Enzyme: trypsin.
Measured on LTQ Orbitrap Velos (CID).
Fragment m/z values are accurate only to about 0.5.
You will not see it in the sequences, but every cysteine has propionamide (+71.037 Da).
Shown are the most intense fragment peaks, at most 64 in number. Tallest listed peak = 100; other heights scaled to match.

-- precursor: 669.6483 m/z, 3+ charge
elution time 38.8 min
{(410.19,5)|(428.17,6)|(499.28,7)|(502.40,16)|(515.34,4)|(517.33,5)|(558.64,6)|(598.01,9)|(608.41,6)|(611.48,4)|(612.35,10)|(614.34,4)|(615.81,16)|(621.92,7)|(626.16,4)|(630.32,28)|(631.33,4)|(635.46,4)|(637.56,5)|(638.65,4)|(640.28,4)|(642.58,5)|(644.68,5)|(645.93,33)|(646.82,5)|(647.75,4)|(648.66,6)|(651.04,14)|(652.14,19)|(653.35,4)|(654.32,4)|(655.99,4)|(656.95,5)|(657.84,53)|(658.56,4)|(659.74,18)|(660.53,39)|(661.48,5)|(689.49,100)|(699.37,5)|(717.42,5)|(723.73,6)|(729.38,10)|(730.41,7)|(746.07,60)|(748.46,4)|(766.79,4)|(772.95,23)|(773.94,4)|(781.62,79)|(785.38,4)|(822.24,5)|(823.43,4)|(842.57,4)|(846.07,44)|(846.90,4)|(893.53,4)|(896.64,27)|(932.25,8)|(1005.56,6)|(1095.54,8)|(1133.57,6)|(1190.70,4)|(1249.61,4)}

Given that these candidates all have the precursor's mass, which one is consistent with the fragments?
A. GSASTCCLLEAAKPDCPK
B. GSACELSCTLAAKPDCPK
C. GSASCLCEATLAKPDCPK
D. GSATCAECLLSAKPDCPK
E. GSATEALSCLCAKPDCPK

E fits best. Compare the matched b and y ions: 6 for A, 7 for B, 7 for C, 9 for D and 13 for E.

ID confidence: 0.99
Fragment ions: [(428.17, "b5-H2O"), (499.28, "b6-H2O"), (502.40, "y8²⁺"), (517.33, "b6"), (598.01, "y15³⁺"), (612.35, "b7-H2O or y5-H2O"), (630.32, "y5 or b7"), (645.93, "y10²⁺"), (651.04, "y17³⁺"), (689.49, "y11²⁺ or b13²⁺"), (699.37, "b8-H2O"), (717.42, "b8"), (746.07, "y12²⁺"), (781.62, "y13²⁺"), (846.07, "y14²⁺"), (896.64, "y15²⁺"), (932.25, "y16²⁺"), (1249.61, "b12")]